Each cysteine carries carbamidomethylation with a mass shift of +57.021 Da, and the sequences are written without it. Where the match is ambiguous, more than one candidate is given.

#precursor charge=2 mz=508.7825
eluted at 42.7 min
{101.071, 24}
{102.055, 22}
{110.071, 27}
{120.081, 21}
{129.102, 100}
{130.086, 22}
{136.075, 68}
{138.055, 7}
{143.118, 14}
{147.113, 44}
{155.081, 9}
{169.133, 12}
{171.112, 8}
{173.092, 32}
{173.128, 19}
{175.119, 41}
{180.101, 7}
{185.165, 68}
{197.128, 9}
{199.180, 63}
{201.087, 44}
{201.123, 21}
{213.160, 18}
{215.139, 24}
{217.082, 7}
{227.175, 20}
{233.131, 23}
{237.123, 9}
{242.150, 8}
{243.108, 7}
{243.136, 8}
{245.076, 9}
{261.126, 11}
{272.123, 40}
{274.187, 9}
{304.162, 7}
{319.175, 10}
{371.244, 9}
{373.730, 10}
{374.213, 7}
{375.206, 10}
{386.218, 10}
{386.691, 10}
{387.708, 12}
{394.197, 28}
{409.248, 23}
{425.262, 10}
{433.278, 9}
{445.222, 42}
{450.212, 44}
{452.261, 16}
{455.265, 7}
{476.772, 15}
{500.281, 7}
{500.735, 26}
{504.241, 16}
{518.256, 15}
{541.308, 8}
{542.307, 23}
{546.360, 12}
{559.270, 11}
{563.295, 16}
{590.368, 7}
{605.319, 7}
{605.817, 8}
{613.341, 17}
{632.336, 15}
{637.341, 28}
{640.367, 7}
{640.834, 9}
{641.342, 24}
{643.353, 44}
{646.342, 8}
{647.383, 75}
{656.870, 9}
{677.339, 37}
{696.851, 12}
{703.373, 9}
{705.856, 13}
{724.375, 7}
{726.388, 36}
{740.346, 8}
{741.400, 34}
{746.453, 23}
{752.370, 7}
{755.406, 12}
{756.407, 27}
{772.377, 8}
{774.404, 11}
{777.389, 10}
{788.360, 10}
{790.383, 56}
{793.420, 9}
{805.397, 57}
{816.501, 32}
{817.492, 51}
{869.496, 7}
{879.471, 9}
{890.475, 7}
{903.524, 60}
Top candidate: IIM[Oxidation]TGNPVR, probability 90%
Molecular formula: C43H77N13O13S
Monoisotopic mass: 1015.5485 Da
Intensity explained: 16%
Measured neutral mass: 1015.550 Da
Residues the ladder does not order: G5-N6
Matched peaks: 175.12 = y1 +R; 274.19 = y2 +V; 371.24 = y3 +P; 542.31 = y5 +GN; 643.35 = y6 +T; 790.38 = y7 +M[Oxidation]; 227.18 = b2 +II; 374.21 = b3 +M[Oxidation]; 726.39 = y7-64; 772.38 = y7-18; 386.69 = y7-18^2; 199.18 = a2

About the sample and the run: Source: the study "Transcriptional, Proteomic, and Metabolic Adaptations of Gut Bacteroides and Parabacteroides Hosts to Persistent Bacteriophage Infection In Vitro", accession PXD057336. Peptides were produced with trypsin as the protease. Instrument: Orbitrap Exploris 480; fragmentation: HCD.